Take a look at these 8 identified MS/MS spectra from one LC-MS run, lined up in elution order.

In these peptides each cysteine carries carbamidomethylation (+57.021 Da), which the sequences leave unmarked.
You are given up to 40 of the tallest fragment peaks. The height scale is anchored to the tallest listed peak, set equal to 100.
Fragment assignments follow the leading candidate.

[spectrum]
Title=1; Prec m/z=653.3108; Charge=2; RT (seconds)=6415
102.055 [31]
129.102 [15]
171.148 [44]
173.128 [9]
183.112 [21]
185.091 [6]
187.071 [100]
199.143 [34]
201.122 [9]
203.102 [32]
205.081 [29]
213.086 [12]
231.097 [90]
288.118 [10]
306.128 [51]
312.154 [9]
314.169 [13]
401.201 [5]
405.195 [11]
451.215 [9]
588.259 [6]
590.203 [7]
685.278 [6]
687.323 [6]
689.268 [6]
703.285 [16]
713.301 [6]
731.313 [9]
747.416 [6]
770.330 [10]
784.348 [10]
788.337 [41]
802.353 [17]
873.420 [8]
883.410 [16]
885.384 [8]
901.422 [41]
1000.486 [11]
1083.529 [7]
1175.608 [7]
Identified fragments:
ion	m/z
y2	205.081
y3	306.128
y4	405.195
b2	199.143
b3	314.169
b4	401.201
b8	731.313
b9	788.337
b10	901.422
b11	1000.486
y2-H2O	187.071
y3-H2O	288.118
b8-H2O	713.301
b9-H2O	770.330
b10-H2O	883.410
b12-H2O	1083.529
a2	171.148
internal VT-CO	173.128
internal VT-H2O	183.112
internal VT	201.122
internal TE-CO	203.102
internal TE-H2O	213.086
internal TE	231.097
immonium E	102.055
Suggested sequence: VVDSSGGEGIVTEG, 99%
Elemental formula: C53H88N14O24; Calculated mass: 1304.6096 Da

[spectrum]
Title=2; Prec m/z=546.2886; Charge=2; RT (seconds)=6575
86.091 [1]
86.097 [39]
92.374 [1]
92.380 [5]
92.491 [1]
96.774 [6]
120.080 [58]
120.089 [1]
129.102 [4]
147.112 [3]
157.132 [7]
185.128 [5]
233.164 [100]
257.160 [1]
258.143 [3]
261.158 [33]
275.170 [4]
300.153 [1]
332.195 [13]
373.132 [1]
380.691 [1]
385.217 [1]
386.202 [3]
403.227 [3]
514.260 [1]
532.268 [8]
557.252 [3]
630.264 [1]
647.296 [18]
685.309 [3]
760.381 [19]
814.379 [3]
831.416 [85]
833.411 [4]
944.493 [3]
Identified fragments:
ion	m/z
y1	147.112
y2	275.170
y3	403.227
y4	532.268
y5	647.296
y6	760.381
y6++	380.691
y7	831.416
y8	944.493
b2	261.158
b3	332.195
y1-H2O	129.102
y2-H2O	257.160
y2-NH3	258.143
y3-H2O	385.217
y3-NH3	386.202
y4-H2O	514.260
y5-NH3	630.264
y7-NH3	814.379
a2	233.164
internal IA-CO	157.132
internal IA	185.128
internal ALD	300.153
internal DEQ	373.132
immonium L/I	86.097
immonium F	120.080
Suggested sequence: FIALDEQQK, 99%
Elemental formula: C49H78N12O16; Calculated mass: 1090.5659 Da

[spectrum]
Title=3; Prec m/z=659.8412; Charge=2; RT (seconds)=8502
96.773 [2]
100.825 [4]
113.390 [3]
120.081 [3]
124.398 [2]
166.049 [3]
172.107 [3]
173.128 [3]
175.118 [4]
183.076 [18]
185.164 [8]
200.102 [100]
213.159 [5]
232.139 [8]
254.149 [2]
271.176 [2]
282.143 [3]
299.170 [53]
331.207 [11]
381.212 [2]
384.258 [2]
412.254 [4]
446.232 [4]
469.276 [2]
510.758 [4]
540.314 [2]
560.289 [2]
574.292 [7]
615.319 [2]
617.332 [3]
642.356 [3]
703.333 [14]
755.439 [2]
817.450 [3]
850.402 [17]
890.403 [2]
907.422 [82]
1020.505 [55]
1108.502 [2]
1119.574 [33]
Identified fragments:
ion	m/z
y1	175.118
y2	232.139
y3	331.207
y4	446.232
y5	574.292
y6	703.333
y7	850.402
y8	907.422
y9	1020.505
y9++	510.758
y10	1119.574
y10++	560.289
b2	200.102
b3	299.170
b4	412.254
b5	469.276
y8-NH3	890.403
y11-H2O++	615.319
b2-NH3	183.076
b3-NH3	282.143
a2	172.107
a3	271.176
a4	384.258
internal VL-CO	185.164
internal VL	213.159
immonium F	120.081
Suggested sequence: AQVLGFEQDVGR, 99%
Elemental formula: C57H91N17O19; Calculated mass: 1317.6677 Da

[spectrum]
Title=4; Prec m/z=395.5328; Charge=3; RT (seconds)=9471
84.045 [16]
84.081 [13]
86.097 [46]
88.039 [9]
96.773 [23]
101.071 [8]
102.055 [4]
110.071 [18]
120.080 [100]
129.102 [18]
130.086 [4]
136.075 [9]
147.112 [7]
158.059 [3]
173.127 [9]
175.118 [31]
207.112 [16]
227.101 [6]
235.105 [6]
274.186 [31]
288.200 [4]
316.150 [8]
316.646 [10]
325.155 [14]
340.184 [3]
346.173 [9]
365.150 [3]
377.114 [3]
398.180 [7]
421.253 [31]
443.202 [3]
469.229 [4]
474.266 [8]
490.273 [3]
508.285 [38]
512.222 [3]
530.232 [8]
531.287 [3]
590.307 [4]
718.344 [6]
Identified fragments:
ion	m/z
y1	175.118
y2	274.186
y3	421.253
y4	508.285
b4	443.202
b5	530.232
y4-H2O	490.273
b5-H2O	512.222
internal FS-CO	207.112
internal FS	235.105
immonium H	110.071
immonium F	120.080
Suggested sequence: GTHFSFSFVR, 99%
Elemental formula: C56H77N15O14; Calculated mass: 1183.5774 Da

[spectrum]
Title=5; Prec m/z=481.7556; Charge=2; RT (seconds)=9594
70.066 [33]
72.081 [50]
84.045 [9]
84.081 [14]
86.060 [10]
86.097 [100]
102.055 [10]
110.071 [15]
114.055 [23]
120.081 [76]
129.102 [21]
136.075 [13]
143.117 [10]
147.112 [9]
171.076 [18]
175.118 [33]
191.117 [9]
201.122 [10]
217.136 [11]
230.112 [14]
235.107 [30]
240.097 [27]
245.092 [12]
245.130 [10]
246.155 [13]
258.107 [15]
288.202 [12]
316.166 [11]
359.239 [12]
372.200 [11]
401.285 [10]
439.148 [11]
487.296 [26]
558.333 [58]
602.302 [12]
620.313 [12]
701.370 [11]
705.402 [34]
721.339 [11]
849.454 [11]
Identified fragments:
ion	m/z
y1	175.118
y2	246.155
y3	359.239
y4	487.296
y5	558.333
y6	705.402
y8	849.454
b1	114.055
b2	171.076
b3	258.107
b3-H2O	240.097
a1	86.060
a3	230.112
internal SF	235.107
immonium Q-NH3	84.045
immonium L/I	86.097
immonium F	120.081
Suggested sequence: [Acetyl]-AGSFAQLAR, 99%
Elemental formula: C42H67N13O13; Calculated mass: 961.4981 Da

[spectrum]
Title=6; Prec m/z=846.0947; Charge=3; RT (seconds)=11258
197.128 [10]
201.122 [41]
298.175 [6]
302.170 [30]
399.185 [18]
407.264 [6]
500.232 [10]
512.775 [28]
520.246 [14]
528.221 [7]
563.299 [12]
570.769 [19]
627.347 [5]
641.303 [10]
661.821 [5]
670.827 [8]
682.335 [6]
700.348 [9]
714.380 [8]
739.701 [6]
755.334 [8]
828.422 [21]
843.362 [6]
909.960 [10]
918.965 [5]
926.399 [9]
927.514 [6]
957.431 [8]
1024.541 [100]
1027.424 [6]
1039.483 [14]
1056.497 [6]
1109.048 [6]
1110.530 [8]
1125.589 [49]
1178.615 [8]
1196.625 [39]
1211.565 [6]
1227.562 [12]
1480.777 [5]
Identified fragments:
ion	m/z
y3	407.264
y5	627.347
y6	714.380
y7	828.422
y9	1024.541
y9++	512.775
y10	1125.589
y10++	563.299
y11	1196.625
y14	1480.777
y17++	918.965
b2	201.122
b3	302.170
b7	700.348
b9	957.431
b10	1056.497
b12	1227.562
y11-H2O	1178.615
y17-H2O++	909.960
y21-H2O++	1109.048
b7-H2O	682.335
internal PV	197.128
internal VTP	298.175
internal PVSD	399.185
internal PCVGN	528.221
internal PCVGNL	641.303
Suggested sequence: TVTPVSDPCVGNLATPVNSGYFIK, 99%
Elemental formula: C113H178N28O36S; Calculated mass: 2535.2679 Da

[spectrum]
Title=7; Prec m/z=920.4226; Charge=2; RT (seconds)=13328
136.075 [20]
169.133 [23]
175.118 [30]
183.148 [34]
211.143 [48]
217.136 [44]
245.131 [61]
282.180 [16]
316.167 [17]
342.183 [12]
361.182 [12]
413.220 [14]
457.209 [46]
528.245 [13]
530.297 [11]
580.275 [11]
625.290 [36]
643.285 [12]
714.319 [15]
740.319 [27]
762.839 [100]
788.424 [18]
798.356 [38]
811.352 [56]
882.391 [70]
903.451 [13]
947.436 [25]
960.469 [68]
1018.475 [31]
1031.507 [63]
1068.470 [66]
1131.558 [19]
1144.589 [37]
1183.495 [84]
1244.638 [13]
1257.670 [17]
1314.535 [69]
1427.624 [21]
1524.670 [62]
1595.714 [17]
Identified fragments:
ion	m/z
y1	175.118
y3	361.182
y5	625.290
y6	740.319
y7	811.352
y8	882.391
y9	1068.470
y10	1183.495
y11	1314.535
y12	1427.624
y12++	714.319
y13	1524.670
y13++	762.839
y14	1595.714
y14++	798.356
b2	245.131
b3	316.167
b4	413.220
a2	217.136
internal PL-CO	183.148
internal PL	211.143
internal APL	282.180
internal PLM	342.183
internal PLMD	457.209
internal PLMDW	643.285
immonium Y	136.075
Suggested sequence: LMAPLMDWAADTYGER, 99%
Elemental formula: C81H122N20O25S2; Calculated mass: 1838.8331 Da
Probable co-eluting peptide: YVSYALLAGDASVLQDR (2+, m/z 920.97): y7 788.424, y8 903.451, y9 960.469, y10 1031.507, y11 1144.589, y12 1257.670

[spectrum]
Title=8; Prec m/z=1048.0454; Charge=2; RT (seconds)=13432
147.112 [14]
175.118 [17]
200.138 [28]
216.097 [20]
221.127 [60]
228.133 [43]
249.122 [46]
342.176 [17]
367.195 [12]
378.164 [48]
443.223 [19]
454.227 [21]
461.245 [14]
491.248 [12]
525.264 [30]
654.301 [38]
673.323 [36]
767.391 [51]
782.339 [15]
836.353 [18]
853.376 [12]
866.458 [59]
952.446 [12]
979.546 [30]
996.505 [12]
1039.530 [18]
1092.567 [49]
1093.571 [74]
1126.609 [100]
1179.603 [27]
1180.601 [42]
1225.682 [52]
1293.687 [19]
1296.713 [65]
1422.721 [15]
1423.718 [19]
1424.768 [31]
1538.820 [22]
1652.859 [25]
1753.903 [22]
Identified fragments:
ion	m/z
y1	147.112
y3	367.195
y4	454.227
y5	525.264
y6	654.301
y7	767.391
y8	866.458
y9	979.546
y10	1126.609
y11	1225.682
y12	1296.713
y13	1424.768
y14	1538.820
y15	1652.859
y16	1753.903
b2	228.133
b3	342.176
b4	443.223
b7-NH3	782.339
b8-NH3	853.376
b9-NH3	952.446
a2	200.138
precursor-NH3++	1039.530
internal NT	216.097
Suggested sequence: NLNTNNQAVFIVLEASGYK, 99%
Elemental formula: C93H147N25O30; Calculated mass: 2094.0746 Da

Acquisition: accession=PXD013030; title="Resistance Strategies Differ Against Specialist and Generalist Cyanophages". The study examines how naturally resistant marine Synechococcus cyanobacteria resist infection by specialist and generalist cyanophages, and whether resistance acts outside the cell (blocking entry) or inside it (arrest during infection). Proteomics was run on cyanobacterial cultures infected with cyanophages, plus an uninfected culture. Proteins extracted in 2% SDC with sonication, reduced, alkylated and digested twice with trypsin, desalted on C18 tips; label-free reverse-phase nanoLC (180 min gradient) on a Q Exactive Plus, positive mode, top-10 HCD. Sample conditions: organism: Synechococcus; treatment: cyanophage infection. Peptides were produced with trypsin as the protease. Fragmentation was carried out by HCD.